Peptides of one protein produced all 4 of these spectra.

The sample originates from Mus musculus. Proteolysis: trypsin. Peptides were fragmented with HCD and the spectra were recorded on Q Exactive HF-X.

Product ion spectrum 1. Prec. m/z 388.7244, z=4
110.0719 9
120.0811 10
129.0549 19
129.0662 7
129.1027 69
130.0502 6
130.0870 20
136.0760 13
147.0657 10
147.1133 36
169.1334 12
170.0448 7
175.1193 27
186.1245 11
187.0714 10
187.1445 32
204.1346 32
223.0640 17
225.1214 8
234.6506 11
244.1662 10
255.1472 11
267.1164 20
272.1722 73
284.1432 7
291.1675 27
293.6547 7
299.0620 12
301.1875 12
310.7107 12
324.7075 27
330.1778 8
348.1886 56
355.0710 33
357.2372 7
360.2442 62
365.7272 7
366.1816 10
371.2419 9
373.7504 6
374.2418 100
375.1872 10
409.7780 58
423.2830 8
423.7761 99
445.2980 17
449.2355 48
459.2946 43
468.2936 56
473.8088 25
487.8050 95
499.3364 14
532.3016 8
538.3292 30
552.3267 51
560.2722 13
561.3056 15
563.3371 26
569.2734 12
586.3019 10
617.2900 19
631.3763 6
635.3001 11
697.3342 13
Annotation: 110.0719 is imm(H), 129.0662 is internal AG, 129.1027 is y1-H2O, 130.0870 is y1-NH3, 147.1133 is y1, 186.1245 is y2-H2O, 187.0714 is internal GE, 204.1346 is y2, 225.1214 is y5++, 291.1675 is y3, 324.7075 is b5++, 330.1778 is y4-H2O, 348.1886 is y4, 365.7272 is b6-NH3++, 374.2418 is b6++, 423.7761 is b7++, 449.2355 is y5, 459.2946 is b8++, 487.8050 is b9++, 552.3267 is b10++, 560.2722 is y6-H2O, 617.2900 is y7-H2O, 631.3763 is b5-NH3, 635.3001 is y7
Interpretation: RHRVVVVAGETGSGK
ID confidence: high, 99%
Alternative assignments: n/a

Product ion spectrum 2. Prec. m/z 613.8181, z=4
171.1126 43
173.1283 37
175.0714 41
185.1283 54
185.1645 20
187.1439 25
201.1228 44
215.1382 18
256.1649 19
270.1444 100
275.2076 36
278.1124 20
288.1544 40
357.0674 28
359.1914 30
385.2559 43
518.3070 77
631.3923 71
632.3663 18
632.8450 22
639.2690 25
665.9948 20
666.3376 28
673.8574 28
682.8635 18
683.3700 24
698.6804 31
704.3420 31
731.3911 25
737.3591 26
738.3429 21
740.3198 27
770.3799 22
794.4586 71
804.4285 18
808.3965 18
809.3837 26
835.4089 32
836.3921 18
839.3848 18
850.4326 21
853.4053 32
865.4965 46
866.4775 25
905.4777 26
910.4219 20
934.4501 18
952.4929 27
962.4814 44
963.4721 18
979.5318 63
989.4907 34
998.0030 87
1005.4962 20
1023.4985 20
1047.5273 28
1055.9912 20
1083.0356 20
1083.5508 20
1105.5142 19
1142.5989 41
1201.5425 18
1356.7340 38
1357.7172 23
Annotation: 171.1126 is internal AV, 173.1283 is internal SL-CO, 175.0714 is b2, 185.1283 is internal LA, 187.1439 is internal LT-CO, 201.1228 is internal SL, 215.1382 is internal LT, 270.1444 is b3-H2O, 275.2076 is y2, 278.1124 is internal YN, 288.1544 is b3, 359.1914 is b4, 518.3070 is y4, 631.3923 is y5, 698.6804 is y18+++, 737.3591 is b14++, 794.4586 is y6, 865.4965 is y7, 962.4814 is y16++, 979.5318 is y8, 989.4907 is y17-NH3++, 998.0030 is y17++, 1047.5273 is y18++, 1083.0356 is y19++, 1142.5989 is y9, 1356.7340 is y11
Interpretation: SSLAVADSDHLTIYNAYLGWKK
ID confidence: high, 99%
Alternative assignments: n/a

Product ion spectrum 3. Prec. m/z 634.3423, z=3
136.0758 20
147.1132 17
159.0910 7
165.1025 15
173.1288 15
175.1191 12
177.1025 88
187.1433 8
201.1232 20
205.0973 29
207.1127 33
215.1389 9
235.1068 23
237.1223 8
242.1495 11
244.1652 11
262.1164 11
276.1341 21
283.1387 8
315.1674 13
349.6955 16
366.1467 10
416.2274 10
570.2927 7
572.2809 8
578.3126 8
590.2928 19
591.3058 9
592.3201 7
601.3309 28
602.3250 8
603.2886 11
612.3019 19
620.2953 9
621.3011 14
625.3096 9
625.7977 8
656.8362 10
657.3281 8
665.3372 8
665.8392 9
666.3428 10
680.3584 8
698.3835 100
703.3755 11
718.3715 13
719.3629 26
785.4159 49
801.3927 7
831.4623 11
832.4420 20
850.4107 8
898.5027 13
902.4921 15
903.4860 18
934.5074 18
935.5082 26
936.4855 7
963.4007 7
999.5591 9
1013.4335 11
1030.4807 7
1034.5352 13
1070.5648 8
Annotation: 147.1132 is y1, 276.1341 is b2, 315.1674 is internal QSV, 349.6955 is y6++, 572.2809 is b5-H2O, 590.2928 is b5, 591.3058 is y11-NH3++, 601.3309 is y5, 698.3835 is y6, 703.3755 is b6, 785.4159 is y7, 898.5027 is y8
Interpretation: FQSVQIQATLSPPQQTK
ID confidence: high, 99%
Alternative assignments: n/a

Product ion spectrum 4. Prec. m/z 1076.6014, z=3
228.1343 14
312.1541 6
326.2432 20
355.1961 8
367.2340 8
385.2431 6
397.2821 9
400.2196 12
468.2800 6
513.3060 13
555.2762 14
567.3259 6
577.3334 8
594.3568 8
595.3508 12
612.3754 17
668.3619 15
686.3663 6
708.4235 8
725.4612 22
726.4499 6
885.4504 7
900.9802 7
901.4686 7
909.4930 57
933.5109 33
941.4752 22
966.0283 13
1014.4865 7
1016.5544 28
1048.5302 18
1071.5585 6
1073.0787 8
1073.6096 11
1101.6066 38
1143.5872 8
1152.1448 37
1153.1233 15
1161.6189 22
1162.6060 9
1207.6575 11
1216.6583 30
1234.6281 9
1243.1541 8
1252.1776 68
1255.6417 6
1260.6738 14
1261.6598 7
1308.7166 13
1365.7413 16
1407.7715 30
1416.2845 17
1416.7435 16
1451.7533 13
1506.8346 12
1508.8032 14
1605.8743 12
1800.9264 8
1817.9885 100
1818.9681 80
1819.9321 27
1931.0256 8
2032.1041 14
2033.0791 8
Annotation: 228.1343 is internal NI, 312.1541 is internal PDV, 326.2432 is b3, 385.2431 is internal VLAT, 397.2821 is b4, 400.2196 is internal LATN, 594.3568 is b6-H2O, 595.3508 is b6-NH3, 612.3754 is b6, 708.4235 is b7-NH3, 725.4612 is b7, 900.9802 is y16-NH3++, 909.4930 is y16++, 933.5109 is y8, 966.0283 is y17++, 1016.5544 is y18++, 1048.5302 is y9, 1073.0787 is y19++, 1101.6066 is y20++, 1152.1448 is y21++, 1161.6189 is y10, 1207.6575 is y22-H2O++, 1216.6583 is y22++, 1243.1541 is y23-H2O++, 1252.1776 is y23++, 1260.6738 is y11, 1308.7166 is y24++, 1365.7413 is y25++, 1407.7715 is y12, 1416.2845 is y26++, 1451.7533 is y27++, 1506.8346 is y13, 1605.8743 is y14, 1800.9264 is y16-NH3, 1817.9885 is y16, 1931.0256 is y17, 2032.1041 is y18
Interpretation: IVLATNIAETGITIPDVVFVIDTGRTKENK
ID confidence: high, 99%
Alternative assignments: n/a

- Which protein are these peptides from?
  ATP-dependent RNA helicase DHX29 (Dhx29, Q6PGC1).

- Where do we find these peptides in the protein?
  FQSVQIQATLSPPQQTK (188-204), RHRVVVVAGETGSGK (586-600), IVLATNIAETGITIPDVVFVIDTGRTKENK (925-954), SSLAVADSDHLTIYNAYLGWKK (1125-1146).

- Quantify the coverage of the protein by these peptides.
  In residues: 84 of 1365, or 6%.